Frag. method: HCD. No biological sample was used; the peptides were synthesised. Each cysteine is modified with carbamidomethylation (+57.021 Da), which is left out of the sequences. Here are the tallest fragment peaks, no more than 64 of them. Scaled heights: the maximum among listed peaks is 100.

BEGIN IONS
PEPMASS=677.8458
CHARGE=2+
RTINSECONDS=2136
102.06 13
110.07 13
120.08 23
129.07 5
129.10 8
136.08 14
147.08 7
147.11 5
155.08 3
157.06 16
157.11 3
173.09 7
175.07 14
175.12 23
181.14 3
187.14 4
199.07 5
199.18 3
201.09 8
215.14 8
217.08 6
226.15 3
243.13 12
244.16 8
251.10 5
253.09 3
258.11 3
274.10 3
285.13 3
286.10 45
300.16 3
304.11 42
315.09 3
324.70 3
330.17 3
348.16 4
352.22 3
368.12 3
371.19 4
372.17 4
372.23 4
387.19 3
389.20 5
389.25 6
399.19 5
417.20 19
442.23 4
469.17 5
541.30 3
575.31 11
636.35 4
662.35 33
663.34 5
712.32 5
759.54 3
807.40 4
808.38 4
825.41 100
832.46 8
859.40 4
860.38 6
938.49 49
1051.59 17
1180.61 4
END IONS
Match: SSELIYSGELTR - very high
Modified residues: none
Molecular formula: C58H95N15O22
Theoretical neutral mass: 1353.6776 Da
Bonds covered: 8 of 11
Measured neutral mass: 1353.677 Da
Order taken from the database: G8-E9, L10-T11
Ions assigned:
  102.06 E immonium
  136.08 Y immonium
  147.08 a2
  157.06 b2-H2O
  157.11 y1-H2O
  175.07 b2
  175.12 y1
  187.14 internal LT-CO
  199.07 internal SE-H2O
  215.14 internal LT
  217.08 internal SE
  243.13 internal EL
  251.10 internal YS
  274.10 internal SGE
  286.10 b3-H2O
  300.16 internal GEL
  304.11 b3
  330.17 internal SEL
  372.23 y3-NH3
  387.19 internal SGEL
  389.20 a4
  389.25 y3
  399.19 b4-H2O
  417.20 b4
  575.31 y5
  662.35 y6
  807.40 y7-H2O
  808.38 y7-NH3
  825.41 y7
  938.49 y8
  1051.59 y9
  1180.61 y10